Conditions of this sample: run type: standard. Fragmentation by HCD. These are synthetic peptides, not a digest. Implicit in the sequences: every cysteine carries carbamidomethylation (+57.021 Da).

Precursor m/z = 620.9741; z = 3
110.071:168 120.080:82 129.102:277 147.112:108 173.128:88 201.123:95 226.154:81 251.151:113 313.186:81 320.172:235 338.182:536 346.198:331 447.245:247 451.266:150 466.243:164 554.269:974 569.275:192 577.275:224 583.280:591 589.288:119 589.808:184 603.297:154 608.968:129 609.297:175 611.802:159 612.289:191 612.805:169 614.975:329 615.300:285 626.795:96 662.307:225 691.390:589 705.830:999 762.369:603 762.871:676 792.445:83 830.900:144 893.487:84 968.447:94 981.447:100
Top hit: ISHLSADEDTTPKYAGR
P(correct): 99%
Mods: none
Precursor mass error: -0.5 ppm
Observed mass: 1859.900 Da
Order not fixed by the main ion series: E8-D9, P12-K13, Y14-R17
Fragment assignments: immonium H at 110.07, a2 at 173.13, b2 at 201.12, PK internal at 226.15, HL internal at 251.15, b3-H2O at 320.17, b3 at 338.18, y6++ at 346.20, y8++ at 447.25, b4 at 451.27, y4 at 466.24, y15+++ at 554.27, y10++ at 569.28, y16+++ at 583.28, prec-H2O+++ at 614.98, prec-NH3+++ at 615.30, y11++ at 626.80, y12++ at 662.31, y6 at 691.39, y13++ at 705.83, y14++ at 762.37, y14++ 13C at 762.87, y7 at 792.45, y15++ at 830.90, y8 at 893.49, b9 at 968.45